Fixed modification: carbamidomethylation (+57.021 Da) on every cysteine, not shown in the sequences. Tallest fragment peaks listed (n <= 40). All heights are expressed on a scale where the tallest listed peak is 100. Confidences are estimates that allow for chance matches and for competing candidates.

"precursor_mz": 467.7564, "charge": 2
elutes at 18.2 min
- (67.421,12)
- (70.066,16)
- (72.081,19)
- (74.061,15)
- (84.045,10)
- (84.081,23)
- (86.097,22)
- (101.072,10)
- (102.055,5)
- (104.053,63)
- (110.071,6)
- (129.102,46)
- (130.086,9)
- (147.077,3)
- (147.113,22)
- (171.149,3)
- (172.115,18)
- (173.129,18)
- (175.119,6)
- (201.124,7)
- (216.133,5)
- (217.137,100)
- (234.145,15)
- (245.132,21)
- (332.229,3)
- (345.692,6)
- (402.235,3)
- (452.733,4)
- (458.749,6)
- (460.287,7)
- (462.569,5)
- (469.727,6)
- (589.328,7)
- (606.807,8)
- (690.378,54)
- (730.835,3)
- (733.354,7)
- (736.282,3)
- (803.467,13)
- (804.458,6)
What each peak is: 147.113 y1 +K | 332.229 y3 +GK | 460.287 y4 +Q | 589.328 y5 +E | 690.378 y6 +T | 345.692 y6(2+) | 803.467 y7 +L | 402.235 y7(2+) | 245.132 b2 +ML | 129.102 y1-H2O | 130.086 y1-NH3 | 217.137 a2 | 458.749 p-H2O(2+) | 74.061 imm T | 84.045 imm E-H2O | 84.081 imm K-NH3 | 86.097 imm L/I | 101.072 imm Q | 102.055 imm E | 104.053 imm M
Candidates, best first:
#1 MLTEQGKK | very high, 99%
Chemical formula: C39H71N11O13S; Calculated monoisotopic mass: 933.4954 Da; Intensity explained: 72%; Bonds covered: 6 of 7; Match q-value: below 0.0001; Protein: NAD(P) transhydrogenase, mitochondrial (NNT, Q13423); Residues: 950-957; Taxon: Homo sapiens; Residues whose order the peaks leave open: G6-K7

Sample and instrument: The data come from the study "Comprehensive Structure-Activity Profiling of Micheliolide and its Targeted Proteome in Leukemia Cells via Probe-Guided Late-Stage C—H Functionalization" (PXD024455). The sample originates from Homo sapiens. The sample: strain: M9-ENL1; material: cell lysate; extract: neutravidin pull-down with biotinylated micheliolide probe. Proteins were cut into peptides with trypsin. Recorded with HCD fragmentation (instrument: Q Exactive Plus).